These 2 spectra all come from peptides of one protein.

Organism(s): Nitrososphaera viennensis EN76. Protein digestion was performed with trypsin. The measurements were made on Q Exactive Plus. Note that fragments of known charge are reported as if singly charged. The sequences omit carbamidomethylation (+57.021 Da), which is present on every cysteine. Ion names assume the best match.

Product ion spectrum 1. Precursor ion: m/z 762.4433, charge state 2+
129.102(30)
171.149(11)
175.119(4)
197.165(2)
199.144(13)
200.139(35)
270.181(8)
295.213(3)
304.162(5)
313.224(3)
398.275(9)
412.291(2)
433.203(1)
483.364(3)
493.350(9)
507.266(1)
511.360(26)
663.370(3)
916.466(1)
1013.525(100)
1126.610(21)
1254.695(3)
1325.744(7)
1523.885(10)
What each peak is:
y1+ +R	175.119
y2+ +E	304.162
y3+ +E	433.203
y7+	916.466
y8+ +P	1013.525
y8++	507.266
y9+ +L	1126.610
y10+ +K	1254.695
y11+ +A	1325.744
y11++	663.370
b2+ +VV	199.144
b3+ +A	270.181
b4+ +K	398.275
b5+ +L	511.360
b5-H2O+	493.350
a2+	171.149
a5+	483.364
prec+	1523.885
int(AK)	200.139
int(AKL)	313.224
int(VAKL)	412.291
Assignment: VVAKLPEQILEER
Posterior probability: 99%

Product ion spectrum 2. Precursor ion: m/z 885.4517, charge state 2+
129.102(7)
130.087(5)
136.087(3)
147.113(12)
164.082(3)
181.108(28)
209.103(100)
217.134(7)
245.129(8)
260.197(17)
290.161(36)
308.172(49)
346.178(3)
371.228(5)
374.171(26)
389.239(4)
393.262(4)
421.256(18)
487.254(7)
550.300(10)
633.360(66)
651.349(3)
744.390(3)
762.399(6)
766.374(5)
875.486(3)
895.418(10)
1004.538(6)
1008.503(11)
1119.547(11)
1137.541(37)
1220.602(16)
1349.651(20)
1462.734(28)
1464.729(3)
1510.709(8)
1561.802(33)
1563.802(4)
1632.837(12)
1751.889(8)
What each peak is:
y1+ +K	147.113
y2+ +I	260.197
y3+ +E	389.239
y5+ +PF	633.360
y6+ +E	762.399
y7+ +L	875.486
y8+ +E	1004.538
y10+ +TD	1220.602
y11+ +E	1349.651
y12+ +I	1462.734
y13+ +V	1561.802
y14+ +A	1632.837
b2+ +HA	209.103
b3+ +V	308.172
b4+ +I	421.256
b5+ +E	550.300
b6+ +T	651.349
b7+ +D	766.374
b8+ +E	895.418
b9+ +L	1008.503
b10+ +E	1137.541
b13+ +PFE	1510.709
y1-H2O+	129.102
y1-NH3+	130.087
y3-H2O+	371.228
y6-H2O+	744.390
b3-H2O+	290.161
a2+	181.108
a4+	393.262
int(PF-CO)	217.134
int(PF)	245.129
int(EPF)	374.171
int(LEPF)	487.254
Assignment: HAVIETDELEPFEIK
Posterior probability: 99%

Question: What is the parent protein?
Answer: Putative FAD-dependent, fixCX-like electron-transfer flavoprotein (fixC, A0A060HIH7).

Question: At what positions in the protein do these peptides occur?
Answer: HAVIETDELEPFEIK (149-163), VVAKLPEQILEER (196-208).

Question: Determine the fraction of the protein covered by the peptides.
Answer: 28 of 622 residues covered (5%).